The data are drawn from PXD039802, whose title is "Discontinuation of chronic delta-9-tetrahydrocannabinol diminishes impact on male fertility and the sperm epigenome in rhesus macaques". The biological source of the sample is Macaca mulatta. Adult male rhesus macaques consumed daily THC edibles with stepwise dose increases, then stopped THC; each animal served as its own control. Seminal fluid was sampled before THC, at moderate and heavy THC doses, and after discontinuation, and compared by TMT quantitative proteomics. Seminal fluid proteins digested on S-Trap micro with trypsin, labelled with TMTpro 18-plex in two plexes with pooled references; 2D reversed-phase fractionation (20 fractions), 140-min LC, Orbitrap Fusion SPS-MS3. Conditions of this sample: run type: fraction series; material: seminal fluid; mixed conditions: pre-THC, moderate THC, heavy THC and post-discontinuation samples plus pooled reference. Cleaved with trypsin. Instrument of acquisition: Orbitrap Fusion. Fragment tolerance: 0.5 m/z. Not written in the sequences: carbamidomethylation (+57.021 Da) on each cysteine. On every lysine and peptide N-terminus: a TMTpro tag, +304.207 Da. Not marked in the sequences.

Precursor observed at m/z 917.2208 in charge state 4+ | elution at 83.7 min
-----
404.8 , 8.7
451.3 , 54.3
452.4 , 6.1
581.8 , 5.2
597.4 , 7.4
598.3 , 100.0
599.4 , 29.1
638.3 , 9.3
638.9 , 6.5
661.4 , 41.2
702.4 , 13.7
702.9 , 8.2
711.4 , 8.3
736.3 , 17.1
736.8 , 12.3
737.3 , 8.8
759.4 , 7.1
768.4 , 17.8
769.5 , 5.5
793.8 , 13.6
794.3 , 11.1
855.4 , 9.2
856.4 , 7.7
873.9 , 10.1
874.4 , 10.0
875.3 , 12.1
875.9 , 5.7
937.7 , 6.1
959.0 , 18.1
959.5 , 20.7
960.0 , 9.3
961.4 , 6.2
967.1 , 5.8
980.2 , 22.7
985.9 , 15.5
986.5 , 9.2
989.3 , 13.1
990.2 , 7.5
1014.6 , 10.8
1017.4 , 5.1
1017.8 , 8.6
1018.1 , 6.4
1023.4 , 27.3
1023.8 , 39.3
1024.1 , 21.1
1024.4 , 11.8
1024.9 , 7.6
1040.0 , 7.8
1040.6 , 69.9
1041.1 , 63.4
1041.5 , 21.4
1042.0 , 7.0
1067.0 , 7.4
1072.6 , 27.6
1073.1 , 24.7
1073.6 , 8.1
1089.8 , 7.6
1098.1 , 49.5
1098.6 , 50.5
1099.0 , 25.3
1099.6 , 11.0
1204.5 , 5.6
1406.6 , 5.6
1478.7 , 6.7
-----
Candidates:
- AKPEGALQNNDGLYDPDCDESGLFK (confidence 0.99)
PTMs: only the fixed ones
Molecular formula: C141[13C]21H252N34[15N]6O53S
Theoretical neutral mass: 3664.8501 Da
Bonds covered: 15 of 24
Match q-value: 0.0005
Precursor neutral mass: 3664.854 Da
Residues the ladder does not order: A1-K2, P3-A6, G12-L13, P16-E20
Peaks accounted for:
404.8 b2^2
451.3 y1
452.4 y1+i
581.8 b6^2
598.3 y2
599.4 y2+i
638.3 b7^2
702.4 b8^2
711.4 y3
736.3 y10^2
759.4 b9^2
768.4 y4
769.5 y4+i
793.8 y11^2
855.4 y5
873.9 b11^2
875.3 y12^2
959.5 b13^2
1018.1 y15^2
1040.6 b14^2
1098.6 b15^2